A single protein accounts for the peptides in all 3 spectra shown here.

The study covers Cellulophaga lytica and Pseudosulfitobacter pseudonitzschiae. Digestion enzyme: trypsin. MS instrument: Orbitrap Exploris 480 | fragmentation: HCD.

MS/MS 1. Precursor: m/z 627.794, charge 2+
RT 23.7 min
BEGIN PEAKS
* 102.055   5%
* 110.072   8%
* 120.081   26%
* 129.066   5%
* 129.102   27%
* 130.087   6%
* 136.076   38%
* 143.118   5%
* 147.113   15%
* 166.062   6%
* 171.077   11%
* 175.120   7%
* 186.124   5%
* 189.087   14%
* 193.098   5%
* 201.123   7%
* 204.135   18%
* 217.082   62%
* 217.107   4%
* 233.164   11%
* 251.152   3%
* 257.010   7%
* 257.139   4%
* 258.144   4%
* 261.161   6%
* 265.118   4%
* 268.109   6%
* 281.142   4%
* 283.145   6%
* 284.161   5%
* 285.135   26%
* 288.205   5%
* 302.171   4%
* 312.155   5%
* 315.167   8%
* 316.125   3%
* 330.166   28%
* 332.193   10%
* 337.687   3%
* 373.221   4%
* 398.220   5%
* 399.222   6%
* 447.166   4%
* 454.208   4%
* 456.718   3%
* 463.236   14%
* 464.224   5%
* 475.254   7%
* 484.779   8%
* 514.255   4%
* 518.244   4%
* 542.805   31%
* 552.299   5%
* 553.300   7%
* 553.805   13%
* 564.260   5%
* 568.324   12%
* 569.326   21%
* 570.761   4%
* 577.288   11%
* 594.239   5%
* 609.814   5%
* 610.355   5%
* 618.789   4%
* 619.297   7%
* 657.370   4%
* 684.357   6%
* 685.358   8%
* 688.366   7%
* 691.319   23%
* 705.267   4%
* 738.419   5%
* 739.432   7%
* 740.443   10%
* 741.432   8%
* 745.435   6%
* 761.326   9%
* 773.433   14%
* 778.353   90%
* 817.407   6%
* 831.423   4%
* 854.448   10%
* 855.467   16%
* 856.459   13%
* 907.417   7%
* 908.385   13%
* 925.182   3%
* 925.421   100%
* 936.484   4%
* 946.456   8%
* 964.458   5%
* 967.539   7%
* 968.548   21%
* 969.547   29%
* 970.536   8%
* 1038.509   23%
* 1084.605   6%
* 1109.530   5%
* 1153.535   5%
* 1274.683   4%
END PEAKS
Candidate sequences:
#1 TDIFSNNMQGK - near certain
Ion assignments: 120.081 [immonium F], 129.102 [y1-H2O], 130.087 [y1-NH3], 147.113 [y1], 186.124 [y2-H2O], 189.087 [a2], 204.135 [y2], 217.082 [b2], 233.164 [internal-IF-CO], 261.161 [internal-IF], 302.171 [a3], 312.155 [b3-H2O], 315.167 [y3-NH3], 316.125 [internal-SNN], 330.166 [b3], 332.193 [y3], 447.166 [internal-SNNM], 454.208 [y8-H2O^2], 463.236 [y4], 618.789 [precursor-H2O^2], 691.319 [y6], 761.326 [y7-NH3], 778.353 [y7], 907.417 [y8-H2O], 925.421 [y8], 1038.509 [y9], 1153.535 [y10]

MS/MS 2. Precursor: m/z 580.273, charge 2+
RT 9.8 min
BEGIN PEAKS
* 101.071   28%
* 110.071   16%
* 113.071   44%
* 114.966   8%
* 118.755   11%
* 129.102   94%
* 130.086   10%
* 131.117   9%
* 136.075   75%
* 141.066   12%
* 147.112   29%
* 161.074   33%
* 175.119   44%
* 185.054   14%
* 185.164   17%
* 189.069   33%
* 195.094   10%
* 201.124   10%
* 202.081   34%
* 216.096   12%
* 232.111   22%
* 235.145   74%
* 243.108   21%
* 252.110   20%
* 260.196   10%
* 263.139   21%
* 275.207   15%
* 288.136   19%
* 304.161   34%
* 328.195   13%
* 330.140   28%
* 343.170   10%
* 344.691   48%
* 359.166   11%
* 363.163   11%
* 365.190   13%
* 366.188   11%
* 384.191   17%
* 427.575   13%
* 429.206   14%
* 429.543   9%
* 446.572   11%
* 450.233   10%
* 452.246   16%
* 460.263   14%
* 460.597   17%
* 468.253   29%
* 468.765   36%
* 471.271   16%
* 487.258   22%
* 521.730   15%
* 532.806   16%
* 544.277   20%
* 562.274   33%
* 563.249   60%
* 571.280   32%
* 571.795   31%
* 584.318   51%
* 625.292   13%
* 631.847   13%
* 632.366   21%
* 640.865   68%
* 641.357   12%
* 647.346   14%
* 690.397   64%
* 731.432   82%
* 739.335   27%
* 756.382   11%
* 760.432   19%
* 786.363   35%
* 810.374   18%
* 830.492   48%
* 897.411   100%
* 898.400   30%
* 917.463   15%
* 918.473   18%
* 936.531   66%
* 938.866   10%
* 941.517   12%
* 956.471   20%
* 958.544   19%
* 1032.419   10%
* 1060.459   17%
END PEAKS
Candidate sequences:
#1 VYSANSGNYGK - near certain
Ion assignments: 129.102 [y1-H2O], 130.086 [y1-NH3], 136.075 [immonium Y], 147.112 [y1], 235.145 [a2], 263.139 [b2], 521.730 [y10-H2O^2], 625.292 [y6], 739.335 [y7], 810.374 [y8], 897.411 [y9], 1060.459 [y10]

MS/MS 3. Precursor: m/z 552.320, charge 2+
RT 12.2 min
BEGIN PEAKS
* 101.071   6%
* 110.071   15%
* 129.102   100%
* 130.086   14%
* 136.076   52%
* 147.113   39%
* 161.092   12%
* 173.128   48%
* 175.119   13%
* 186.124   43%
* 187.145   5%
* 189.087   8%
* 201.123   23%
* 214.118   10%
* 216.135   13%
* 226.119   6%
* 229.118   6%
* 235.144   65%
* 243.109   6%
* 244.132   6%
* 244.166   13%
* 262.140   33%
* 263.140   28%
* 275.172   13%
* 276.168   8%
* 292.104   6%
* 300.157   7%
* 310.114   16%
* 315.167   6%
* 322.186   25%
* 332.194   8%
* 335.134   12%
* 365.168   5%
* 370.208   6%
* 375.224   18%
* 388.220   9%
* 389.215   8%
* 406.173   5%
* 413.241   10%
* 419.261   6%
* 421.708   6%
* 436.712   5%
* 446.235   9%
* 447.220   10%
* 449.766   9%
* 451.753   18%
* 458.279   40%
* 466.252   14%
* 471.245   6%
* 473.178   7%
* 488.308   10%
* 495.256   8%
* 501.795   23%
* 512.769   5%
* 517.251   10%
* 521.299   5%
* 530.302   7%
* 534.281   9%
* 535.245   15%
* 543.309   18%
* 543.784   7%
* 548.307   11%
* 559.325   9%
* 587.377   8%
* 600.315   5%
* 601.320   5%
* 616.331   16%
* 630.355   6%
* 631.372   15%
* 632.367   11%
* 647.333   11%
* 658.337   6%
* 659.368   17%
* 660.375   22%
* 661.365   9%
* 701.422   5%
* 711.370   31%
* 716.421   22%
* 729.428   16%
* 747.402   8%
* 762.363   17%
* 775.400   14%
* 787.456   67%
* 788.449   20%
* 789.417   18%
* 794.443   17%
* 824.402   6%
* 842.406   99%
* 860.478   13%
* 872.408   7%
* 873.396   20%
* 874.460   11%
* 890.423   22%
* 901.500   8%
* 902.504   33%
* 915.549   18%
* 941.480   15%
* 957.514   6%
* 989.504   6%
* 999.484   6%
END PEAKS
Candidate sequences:
#1 TSKAEVIIDK - near certain
Ion assignments: 129.102 [y1-H2O], 130.086 [y1-NH3], 147.113 [y1], 161.092 [a2], 189.087 [b2], 244.132 [y2-H2O], 262.140 [y2], 300.157 [b3-NH3], 370.208 [b4-H2O], 375.224 [y3], 388.220 [b4], 413.241 [b8-NH3^2], 449.766 [y8-NH3^2], 458.279 [y8^2], 488.308 [y4], 501.795 [y9^2], 543.309 [precursor-H2O^2], 587.377 [y5], 616.331 [b6], 716.421 [y6], 787.456 [y7], 915.549 [y8]
Another precursor seems to contribute: YVMYEGSKK (2+, m/z 552.77): 263.140 [b2], 419.261 [y4], 548.307 [y5], 711.370 [y6], 842.406 [y7], 941.480 [y8]

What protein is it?
TPR domain protein (Celly_0800, F0RCF5, Cellulophaga lytica).

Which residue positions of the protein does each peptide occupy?
TSKAEVIIDK (113-122), VYSANSGNYGK (223-233), TDIFSNNMQGK (435-445).

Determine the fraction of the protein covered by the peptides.
32 of 462 amino acid residues (7%).